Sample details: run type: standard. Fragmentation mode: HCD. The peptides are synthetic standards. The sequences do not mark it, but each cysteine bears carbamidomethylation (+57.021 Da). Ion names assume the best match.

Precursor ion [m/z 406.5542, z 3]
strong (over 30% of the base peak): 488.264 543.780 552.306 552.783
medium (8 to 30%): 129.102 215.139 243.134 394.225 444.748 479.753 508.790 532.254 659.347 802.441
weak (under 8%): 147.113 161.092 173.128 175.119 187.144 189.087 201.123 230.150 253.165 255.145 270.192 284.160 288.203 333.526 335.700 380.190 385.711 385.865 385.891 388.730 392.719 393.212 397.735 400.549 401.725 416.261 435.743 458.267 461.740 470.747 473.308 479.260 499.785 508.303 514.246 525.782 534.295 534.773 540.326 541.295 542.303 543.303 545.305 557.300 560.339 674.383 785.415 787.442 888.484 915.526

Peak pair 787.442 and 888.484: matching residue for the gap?
The spacing of 101.042 matches threonine (T), whose residue mass is 101.048.

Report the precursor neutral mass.
1216.641 Da = 3 × (m/z − 1.00728).

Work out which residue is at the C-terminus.
Arginine (R)

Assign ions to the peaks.
175.119  y1+ +R
288.203  y2+ +L
416.261  y3+ +Q
545.305  y4+ +E
659.347  y5+ +N
787.442  y6+ +K
394.225  y6++
888.484  y7+ +T
444.748  y7++
488.264  y8++ +S
552.783  y9++ +E
243.134  b2+ +IE
270.192  y2-H2O+
385.711  y6-NH3++
435.743  y7-H2O++
479.260  y8-H2O++
479.753  y8-NH3++
543.780  y9-H2O++
541.295  b5-H2O+
215.139  a2+
400.549  precursor-H2O+++
161.092  int. ST-CO
189.087  int. ST
230.150  int. TK

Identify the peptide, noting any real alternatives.
- IESTKNEQLR (prob. 0.99)

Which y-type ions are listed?
y1, y2, y3, y4, y5, y6, y7, y8 and y9.